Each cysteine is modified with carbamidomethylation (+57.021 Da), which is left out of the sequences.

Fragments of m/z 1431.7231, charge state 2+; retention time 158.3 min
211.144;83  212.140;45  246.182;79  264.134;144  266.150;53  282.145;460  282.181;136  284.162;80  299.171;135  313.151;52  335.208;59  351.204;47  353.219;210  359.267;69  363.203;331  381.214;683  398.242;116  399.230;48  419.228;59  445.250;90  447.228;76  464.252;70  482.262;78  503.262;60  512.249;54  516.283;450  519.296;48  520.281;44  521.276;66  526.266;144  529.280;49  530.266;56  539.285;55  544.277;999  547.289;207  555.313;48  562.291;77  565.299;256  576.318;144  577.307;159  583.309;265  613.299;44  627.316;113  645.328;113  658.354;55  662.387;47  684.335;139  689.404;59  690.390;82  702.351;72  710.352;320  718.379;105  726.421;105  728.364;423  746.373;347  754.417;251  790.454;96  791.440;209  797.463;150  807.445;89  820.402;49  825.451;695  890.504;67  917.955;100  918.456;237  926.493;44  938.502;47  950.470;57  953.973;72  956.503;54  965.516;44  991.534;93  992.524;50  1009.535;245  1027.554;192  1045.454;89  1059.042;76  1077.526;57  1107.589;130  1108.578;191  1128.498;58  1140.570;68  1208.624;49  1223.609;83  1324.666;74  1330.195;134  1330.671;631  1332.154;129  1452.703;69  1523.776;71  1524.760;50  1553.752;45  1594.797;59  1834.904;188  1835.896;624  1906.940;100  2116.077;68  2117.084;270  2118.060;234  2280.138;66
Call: no reliable match
Measured neutral mass: 2861.432 Da

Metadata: Proteins were cut into peptides with trypsin. How were the spectra acquired? On Q Exactive HF, using HCD.